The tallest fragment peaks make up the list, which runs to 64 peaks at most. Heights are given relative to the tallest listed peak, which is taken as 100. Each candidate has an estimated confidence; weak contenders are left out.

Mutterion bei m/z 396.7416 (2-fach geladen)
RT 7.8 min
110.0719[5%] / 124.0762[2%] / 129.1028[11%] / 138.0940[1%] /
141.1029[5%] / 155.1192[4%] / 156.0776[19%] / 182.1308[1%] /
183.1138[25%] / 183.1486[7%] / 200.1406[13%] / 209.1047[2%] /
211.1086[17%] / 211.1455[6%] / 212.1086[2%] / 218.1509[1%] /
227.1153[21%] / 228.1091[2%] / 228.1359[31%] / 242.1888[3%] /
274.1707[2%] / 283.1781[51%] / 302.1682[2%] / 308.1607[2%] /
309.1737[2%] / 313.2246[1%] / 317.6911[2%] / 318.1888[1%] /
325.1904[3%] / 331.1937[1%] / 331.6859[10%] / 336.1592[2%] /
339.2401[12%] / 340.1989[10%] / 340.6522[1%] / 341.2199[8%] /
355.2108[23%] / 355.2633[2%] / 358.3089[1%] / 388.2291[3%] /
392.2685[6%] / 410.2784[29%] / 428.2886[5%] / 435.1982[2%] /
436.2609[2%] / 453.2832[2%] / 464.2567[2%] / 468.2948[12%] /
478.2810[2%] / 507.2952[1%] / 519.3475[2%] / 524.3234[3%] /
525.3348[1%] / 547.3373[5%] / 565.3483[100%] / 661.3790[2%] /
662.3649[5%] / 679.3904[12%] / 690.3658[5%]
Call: INPLKAH (confident, 99%)
Formula: C36H61N11O9
Calculated monoisotopic mass: 791.4654 Da
Precursor mass error: +4.1 ppm
Matched intensity: 77%
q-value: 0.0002
Protein: Large ribosomal subunit protein uL1 (rplA, A0A8S0X3I8)
Protein's organism: Acididesulfobacillus acetoxydans
Stretches of unproven order: none
What each peak is: 110.0719: imm H | 156.0776: y1 | 183.1486: int PL-CO | 200.1406: a2 | 209.1047: y2-H2O | 211.1086: b2-NH3 | 211.1455: int PL | 227.1153: y2 | 228.1359: b2 | 242.1888: int LK | 283.1781: y5(2+) | 308.1607: b3-NH3 | 313.2246: int LKA | 325.1904: b3 | 331.6859: y6-NH3(2+) | 339.2401: int PLK | 340.1989: y6(2+) | 355.2108: y3 | 388.2291: precursor-NH3(2+) | 410.2784: int PLKA | 453.2832: int NPLK | 468.2948: y4 | 565.3483: y5 | 662.3649: y6-NH3 | 679.3904: y6

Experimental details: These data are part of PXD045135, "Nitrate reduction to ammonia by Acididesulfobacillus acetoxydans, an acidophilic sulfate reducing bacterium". Organism of origin: Acididesulfobacillus acetoxydans. Sample details: strain: DSM 29876; material: cells; medium: anoxic basal medium with glycerol and yeast extract; time: mid-exponential phase; treatment: sulfate as electron acceptor (20 mM sulfate). Digest: trypsin. Acquisition: HCD on Orbitrap Exploris 480.